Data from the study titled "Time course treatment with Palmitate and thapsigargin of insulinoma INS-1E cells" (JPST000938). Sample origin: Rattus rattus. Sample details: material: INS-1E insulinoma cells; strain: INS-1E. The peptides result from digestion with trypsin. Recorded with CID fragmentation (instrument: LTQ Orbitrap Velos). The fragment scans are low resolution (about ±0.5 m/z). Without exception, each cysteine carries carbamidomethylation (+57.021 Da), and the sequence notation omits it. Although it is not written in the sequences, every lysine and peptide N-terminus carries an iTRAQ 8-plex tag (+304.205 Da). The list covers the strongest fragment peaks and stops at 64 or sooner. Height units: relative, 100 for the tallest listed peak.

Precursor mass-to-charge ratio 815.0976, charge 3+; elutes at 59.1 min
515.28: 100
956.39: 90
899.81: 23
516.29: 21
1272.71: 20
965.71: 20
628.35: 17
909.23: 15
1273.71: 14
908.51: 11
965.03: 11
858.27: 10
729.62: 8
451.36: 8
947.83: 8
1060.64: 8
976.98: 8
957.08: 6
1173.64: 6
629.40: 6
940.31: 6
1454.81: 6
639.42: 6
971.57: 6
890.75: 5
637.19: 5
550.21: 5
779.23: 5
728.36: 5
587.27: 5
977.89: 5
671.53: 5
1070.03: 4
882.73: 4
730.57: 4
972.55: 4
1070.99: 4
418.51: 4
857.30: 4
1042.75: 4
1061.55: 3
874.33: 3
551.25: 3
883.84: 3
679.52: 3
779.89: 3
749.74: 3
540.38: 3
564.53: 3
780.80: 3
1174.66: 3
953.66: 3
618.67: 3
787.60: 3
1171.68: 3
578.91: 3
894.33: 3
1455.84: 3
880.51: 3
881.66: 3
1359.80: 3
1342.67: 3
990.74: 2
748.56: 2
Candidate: YAEFSSALVSINQTIPNER, high, 99%
Modified residues: only the fixed ones
Molecular formula: C101[13C]7H171N28[15N]O35
Calculated mass: 2442.2698 Da
Mass error: +0.5 ppm
Backbone bonds with an ion: 7 of 18
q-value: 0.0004
Protein match: Vacuolar protein sorting-associated protein 52 homolog (Vps52, O55166)
Protein positions: 513-531
Neutral mass: 2442.271 Da
Order taken from the database: Y1-A7, I11-Q13, P16-R19
Peak identities:
515.28: 100 "y4"
956.39: 90 "b15-H2O(2+)"
899.81: 23 "b14-H2O(2+)"
516.29: 21 "y4+i"
1272.71: 20 "b9"
965.71: 20 "?"
628.35: 17 "y5"
909.23: 15 "?"
1273.71: 14 "b9+i"
908.51: 11 "b14(2+)"
965.03: 11 "b15(2+)"
858.27: 10 "b13(2+)"
729.62: 8 "y6"
451.36: 8 "?"
947.83: 8 "?"
1060.64: 8 "b7"
976.98: 8 "?"
957.08: 6 "?"
1173.64: 6 "b8"
629.40: 6 "y5+i"
940.31: 6 "?"
1454.81: 6 "?"
639.42: 6 "?"
971.57: 6 "?"
890.75: 5 "?"
637.19: 5 "?"
550.21: 5 "?"
779.23: 5 "?"
728.36: 5 "?"
587.27: 5 "?"
977.89: 5 "?"
671.53: 5 "?"
1070.03: 4 "?"
882.73: 4 "?"
730.57: 4 "y6+i"
972.55: 4 "?"
1070.99: 4 "?"
418.51: 4 "?"
857.30: 4 "?"
1042.75: 4 "?"
1061.55: 3 "?"
874.33: 3 "?"
551.25: 3 "?"
883.84: 3 "?"
679.52: 3 "?"
779.89: 3 "?"
749.74: 3 "?"
540.38: 3 "?"
564.53: 3 "?"
780.80: 3 "?"
1174.66: 3 "b8+i"
953.66: 3 "?"
618.67: 3 "?"
787.60: 3 "?"
1171.68: 3 "y10"
578.91: 3 "?"
894.33: 3 "?"
1455.84: 3 "?"
880.51: 3 "?"
881.66: 3 "?"
1359.80: 3 "b10"
1342.67: 3 "?"
990.74: 2 "?"
748.56: 2 "?"